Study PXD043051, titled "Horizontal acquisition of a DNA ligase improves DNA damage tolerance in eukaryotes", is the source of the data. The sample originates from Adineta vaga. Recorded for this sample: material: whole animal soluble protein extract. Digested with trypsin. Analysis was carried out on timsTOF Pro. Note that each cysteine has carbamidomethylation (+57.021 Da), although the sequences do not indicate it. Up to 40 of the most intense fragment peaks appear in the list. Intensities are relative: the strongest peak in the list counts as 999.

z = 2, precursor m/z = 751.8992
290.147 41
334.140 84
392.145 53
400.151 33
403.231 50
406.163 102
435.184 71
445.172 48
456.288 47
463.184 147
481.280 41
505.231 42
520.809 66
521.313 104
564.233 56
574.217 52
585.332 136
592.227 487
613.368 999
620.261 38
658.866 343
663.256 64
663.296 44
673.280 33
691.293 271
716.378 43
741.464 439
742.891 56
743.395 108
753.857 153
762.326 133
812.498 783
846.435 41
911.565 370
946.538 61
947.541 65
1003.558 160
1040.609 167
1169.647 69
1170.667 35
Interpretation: ADFEEVAKPLLDR - 0.99
Chemical formula: C67H107N17O22 | Calculated monoisotopic mass: 1501.7777 Da | Precursor error: +4.1 ppm | Explained intensity: 86% | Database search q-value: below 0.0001 | Order not fixed by the main ion series: P9-L10, D12-R13
Marked peaks: y2 +DR = 290.15, y3 +L = 403.23, y5 +PL = 613.37, y6 +K = 741.46, y7 +A = 812.50, y8 +V = 911.57, y8^2+ = 456.29, y9 +E = 1040.61, y9^2+ = 520.81, y10 +E = 1169.65, y10^2+ = 585.33, y11^2+ +F = 658.87, y12^2+ +D = 716.38, b3 +ADF = 334.14, b4 +E = 463.18, b5 +E = 592.23, b6 +V = 691.29, b7 +A = 762.33, b4-H2O = 445.17, b5-H2O = 574.22, b6-H2O = 673.28, a5 = 564.23, a6 = 663.30, p-H2O^2+ = 742.89, p-NH3^2+ = 743.40, internal DFE = 392.15, internal FEE = 406.16, internal FEEV = 505.23